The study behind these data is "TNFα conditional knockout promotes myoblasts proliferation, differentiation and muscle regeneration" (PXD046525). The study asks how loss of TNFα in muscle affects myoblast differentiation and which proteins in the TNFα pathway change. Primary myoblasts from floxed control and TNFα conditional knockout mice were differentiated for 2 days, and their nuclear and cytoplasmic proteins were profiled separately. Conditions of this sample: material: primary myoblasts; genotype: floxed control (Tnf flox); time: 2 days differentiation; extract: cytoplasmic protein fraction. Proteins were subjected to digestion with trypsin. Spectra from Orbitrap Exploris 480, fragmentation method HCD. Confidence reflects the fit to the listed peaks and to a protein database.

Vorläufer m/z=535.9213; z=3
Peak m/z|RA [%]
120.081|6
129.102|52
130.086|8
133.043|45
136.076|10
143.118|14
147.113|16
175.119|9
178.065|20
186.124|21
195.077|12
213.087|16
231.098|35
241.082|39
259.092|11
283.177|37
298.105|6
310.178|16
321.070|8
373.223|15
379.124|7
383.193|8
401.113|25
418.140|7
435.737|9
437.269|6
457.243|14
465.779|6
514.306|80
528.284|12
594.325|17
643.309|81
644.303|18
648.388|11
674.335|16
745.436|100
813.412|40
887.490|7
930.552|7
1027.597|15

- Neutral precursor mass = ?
  The expression (m/z − 1.00728) × 3 evaluates to 1604.742 Da.

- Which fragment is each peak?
  175.119  y1
648.388  y5
745.436  y6
373.223  y6++
437.269  y7++
930.552  y8
465.779  y8++
1027.597  y9
514.306  y9++
594.325  y10++
674.335  y11++
259.092  b2
241.082  b2-H2O
401.113  b3-H2O
231.098  a2
186.124  GK internal
283.177  PGK internal
321.070  C(cam)C(cam) internal
120.081  Imm-F
133.043  Imm-C(cam)

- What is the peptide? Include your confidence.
  EEC(cam)C(cam)PGKPLNVFR
Confidence: 99%

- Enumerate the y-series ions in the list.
  y1, y5, y6, y7, y8, y9, y10 and y11.

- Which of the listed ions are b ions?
  b2.

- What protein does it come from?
  Leucine--tRNA ligase, cytoplasmic (Lars1, Q8BMJ2), residues 1052 to 1064.

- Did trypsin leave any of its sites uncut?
  The peptide contains none.